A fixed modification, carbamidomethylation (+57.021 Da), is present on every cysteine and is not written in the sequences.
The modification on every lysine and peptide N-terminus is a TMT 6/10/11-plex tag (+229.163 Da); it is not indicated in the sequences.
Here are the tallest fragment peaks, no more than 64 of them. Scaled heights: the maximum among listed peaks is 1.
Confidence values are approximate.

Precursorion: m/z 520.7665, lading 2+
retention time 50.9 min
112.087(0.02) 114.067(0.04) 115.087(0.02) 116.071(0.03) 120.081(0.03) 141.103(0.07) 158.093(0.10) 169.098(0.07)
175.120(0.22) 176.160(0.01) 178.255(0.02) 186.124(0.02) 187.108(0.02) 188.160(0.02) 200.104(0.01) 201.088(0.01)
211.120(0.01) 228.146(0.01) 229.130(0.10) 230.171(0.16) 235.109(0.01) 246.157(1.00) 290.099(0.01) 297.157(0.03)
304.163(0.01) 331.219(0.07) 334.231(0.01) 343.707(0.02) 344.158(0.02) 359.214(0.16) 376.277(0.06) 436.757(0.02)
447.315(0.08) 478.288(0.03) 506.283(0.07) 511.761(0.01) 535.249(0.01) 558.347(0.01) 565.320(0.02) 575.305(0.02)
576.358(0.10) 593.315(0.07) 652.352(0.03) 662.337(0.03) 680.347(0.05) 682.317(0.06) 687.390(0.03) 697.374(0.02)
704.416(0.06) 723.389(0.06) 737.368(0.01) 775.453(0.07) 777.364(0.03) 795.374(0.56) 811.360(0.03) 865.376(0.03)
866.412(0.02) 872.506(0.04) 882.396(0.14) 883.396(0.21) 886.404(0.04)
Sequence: EFSSDAR (0.99)
Modifications: only the fixed ones
Elemental formula: C41[13C]4H70N11[15N]O16
Calculated mass: 1039.5137 Da
Error: +4.5 ppm
Share of listed intensity explained: 67%
Bond coverage: 6 of 6
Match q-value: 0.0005
Protein's organism: Desulfitobacterium hafniense
Residues whose order the peaks leave open: none
Matched peaks: y1 = 175.120, y2 = 246.157, y5 = 535.249, y6 = 682.317, b1 = 359.214, b2 = 506.283, b3 = 593.315, b4 = 680.347, b5 = 795.374, b6 = 866.412, y1-NH3 = 158.093, y2-H2O = 228.146, y2-NH3 = 229.130, y3-NH3 = 344.158, b3-H2O = 575.305, b4-H2O = 662.337, b5-H2O = 777.364, a1 = 331.219, a2 = 478.288, a3 = 565.320, a4 = 652.352, precursor-H2O++ = 511.761, int FS = 235.109, int SSD = 290.099, imm R-NH3 = 112.087, imm F = 120.081, cleaved tag = 230.171

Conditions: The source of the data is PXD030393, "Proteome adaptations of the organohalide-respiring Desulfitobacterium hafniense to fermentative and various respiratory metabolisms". The sample comes from Desulfitobacterium hafniense DCB-2. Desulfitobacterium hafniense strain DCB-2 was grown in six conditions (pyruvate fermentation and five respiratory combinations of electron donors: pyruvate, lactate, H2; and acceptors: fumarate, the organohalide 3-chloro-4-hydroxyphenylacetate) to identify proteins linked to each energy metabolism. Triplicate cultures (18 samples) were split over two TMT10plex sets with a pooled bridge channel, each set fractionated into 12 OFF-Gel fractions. The sample: strain: DCB-2; material: cells; extract: OFF-Gel peptide fraction; fraction: 01. Protein digestion was performed with trypsin. Tandem mass spectra were obtained on Orbitrap Fusion Lumos by means of HCD fragmentation.